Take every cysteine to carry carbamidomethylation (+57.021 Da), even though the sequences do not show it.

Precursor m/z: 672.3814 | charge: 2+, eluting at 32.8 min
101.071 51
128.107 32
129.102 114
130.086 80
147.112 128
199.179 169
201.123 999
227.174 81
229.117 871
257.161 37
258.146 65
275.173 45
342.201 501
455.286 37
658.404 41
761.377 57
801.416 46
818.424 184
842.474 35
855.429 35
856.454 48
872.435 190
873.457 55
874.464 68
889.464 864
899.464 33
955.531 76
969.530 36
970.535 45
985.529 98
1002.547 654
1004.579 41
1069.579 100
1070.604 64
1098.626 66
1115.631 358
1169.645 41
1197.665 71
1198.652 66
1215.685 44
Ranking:
#1 DILIACRLNQK: firm
Modifications: only the fixed ones | Molecular formula: C57H102N18O17S | Monoisotopic mass: 1342.7391 Da | Matched intensity: 86% | Organism: Homo sapiens
What each peak is:
101.071 51 imm Q
128.107 32 unassigned
129.102 114 y1-H2O
130.086 80 y1-NH3
147.112 128 y1
199.179 169 internal IL-CO
201.123 999 a2
227.174 81 internal IL
229.117 871 b2
257.161 37 y2-H2O
258.146 65 y2-NH3
275.173 45 y2
342.201 501 b3
455.286 37 b4
658.404 41 unassigned
761.377 57 unassigned
801.416 46 unassigned
818.424 184 y6
842.474 35 unassigned
855.429 35 unassigned
856.454 48 unassigned
872.435 190 y7-NH3
873.457 55 unassigned
874.464 68 unassigned
889.464 864 y7
899.464 33 unassigned
955.531 76 b8
969.530 36 unassigned
970.535 45 unassigned
985.529 98 y8-NH3
1002.547 654 y8
1004.579 41 unassigned
1069.579 100 b9
1070.604 64 unassigned
1098.626 66 unassigned
1115.631 358 y9
1169.645 41 unassigned
1197.665 71 unassigned
1198.652 66 unassigned
1215.685 44 unassigned

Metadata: Sample: Homo sapiens. Enzyme used for proteolysis: trypsin. Method used for fragmentation: HCD.